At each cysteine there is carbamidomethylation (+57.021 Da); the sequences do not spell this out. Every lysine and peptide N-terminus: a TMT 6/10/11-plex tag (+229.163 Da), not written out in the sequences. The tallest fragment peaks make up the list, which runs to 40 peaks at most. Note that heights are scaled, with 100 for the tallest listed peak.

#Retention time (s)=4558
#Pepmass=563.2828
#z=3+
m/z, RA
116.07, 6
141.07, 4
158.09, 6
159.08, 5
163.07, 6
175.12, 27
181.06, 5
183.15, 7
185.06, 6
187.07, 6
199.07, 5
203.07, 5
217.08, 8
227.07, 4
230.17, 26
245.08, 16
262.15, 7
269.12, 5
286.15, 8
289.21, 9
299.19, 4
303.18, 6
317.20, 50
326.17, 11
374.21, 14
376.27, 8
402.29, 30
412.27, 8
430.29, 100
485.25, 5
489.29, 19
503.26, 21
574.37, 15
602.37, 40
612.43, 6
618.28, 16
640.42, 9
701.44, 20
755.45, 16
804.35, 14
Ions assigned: 175.12 -> y1; 303.18 -> y2; 374.21 -> y3; 503.26 -> y4; 618.28 -> y5; 804.35 -> y7; 317.20 -> b1; 430.29 -> b2; 640.42 -> b4; 755.45 -> b5; 158.09 -> y1-NH3; 286.15 -> y2-NH3; 485.25 -> y4-H2O; 412.27 -> b2-H2O; 289.21 -> a1; 402.29 -> a2; 612.43 -> a4; 159.08 -> int(EG-CO); 187.07 -> int(EG); 217.08 -> int(DE-CO); 227.07 -> int(DE-H2O); 245.08 -> int(DE); 326.17 -> int(PLD); 230.17 -> tag ion
Peptide call: SIPLDEGEDEAQR, 0.99
PTMs: only the fixed ones | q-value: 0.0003 | From protein: Cytoplasmic dynein 1 heavy chain 1 (DYNC1H1, Q14204) | Residues: 2384-2396 | Measured neutral mass: 1686.827 Da

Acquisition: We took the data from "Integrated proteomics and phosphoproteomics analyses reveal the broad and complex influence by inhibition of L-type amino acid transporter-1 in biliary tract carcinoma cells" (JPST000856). Taxon: Homo sapiens. The proteins had been digested by trypsin. What were the spectra measured on? Q Exactive.